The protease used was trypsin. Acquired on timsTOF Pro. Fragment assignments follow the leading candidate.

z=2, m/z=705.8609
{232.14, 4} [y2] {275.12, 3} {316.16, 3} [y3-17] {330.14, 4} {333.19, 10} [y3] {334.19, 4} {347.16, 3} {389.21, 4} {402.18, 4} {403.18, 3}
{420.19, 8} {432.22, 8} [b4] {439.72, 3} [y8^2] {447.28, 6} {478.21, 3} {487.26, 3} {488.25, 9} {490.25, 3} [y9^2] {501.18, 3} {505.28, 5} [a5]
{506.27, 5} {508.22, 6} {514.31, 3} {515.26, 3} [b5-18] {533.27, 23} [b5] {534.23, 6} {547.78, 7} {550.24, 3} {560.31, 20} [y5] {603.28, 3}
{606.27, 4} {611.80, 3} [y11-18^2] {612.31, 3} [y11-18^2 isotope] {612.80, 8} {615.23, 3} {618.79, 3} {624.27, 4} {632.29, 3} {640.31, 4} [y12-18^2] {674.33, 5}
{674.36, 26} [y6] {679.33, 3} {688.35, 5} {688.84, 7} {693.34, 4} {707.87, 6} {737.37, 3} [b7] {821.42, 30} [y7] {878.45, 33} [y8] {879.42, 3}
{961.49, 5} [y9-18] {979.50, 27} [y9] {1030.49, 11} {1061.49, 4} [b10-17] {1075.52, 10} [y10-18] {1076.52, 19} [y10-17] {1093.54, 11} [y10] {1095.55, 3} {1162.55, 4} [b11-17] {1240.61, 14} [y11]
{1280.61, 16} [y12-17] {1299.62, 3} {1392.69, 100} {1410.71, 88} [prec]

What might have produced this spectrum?
IGFNTGFNNLTGR
Assignment confidence: 99%

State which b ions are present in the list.
b4, b5 and b7.

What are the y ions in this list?
y2, y3, y5, y6, y7, y8, y9, y10 and y11.

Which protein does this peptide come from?
Hydrophobe/amphiphile efflux-1 (HAE1) family protein (SAMN05444388_104359, A0A1M5MZ37), residues 519 to 531.